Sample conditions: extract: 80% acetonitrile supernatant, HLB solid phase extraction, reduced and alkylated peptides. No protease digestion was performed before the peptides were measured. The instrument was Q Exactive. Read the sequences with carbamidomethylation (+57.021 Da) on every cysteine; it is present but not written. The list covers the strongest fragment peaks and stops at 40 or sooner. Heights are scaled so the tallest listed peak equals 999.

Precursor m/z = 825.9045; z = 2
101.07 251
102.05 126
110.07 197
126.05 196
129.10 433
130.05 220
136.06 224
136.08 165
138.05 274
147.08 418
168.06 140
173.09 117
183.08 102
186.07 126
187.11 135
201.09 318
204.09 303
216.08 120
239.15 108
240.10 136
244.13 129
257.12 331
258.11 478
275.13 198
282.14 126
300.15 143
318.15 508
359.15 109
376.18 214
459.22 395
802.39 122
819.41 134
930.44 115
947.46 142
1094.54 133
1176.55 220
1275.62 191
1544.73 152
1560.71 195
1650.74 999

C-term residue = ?
Glutamine, Q.

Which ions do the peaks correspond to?
147.08 y(1), 275.13 y(2), 376.18 y(3), 819.41 y(7), 1094.54 y(9), 201.09 b(2), 300.15 b(3), 1176.55 b(10), 1275.62 b(11), 130.05 y(1)-NH3, 257.12 y(2)-H2O, 258.11 y(2)-NH3, 359.15 y(3)-NH3, 802.39 y(7)-NH3, 930.44 y(8)-NH3, 183.08 b(2)-H2O, 282.14 b(3)-H2O, 102.05 a(1), 173.09 a(2), 101.07 imm. Q

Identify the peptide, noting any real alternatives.
EAVEQFQKTDVTQQ
Certainty: 99%
Close rivals: n/a

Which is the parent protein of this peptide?
Apolipoprotein A-IV (Apoa4, P06728), residues 44 to 57.

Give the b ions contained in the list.
b2, b3, b10 and b11.

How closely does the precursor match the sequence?
Taking 825.9021 as the calculated m/z, the error equals +2.9 ppm.

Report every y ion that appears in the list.
y1, y2, y3, y7 and y9.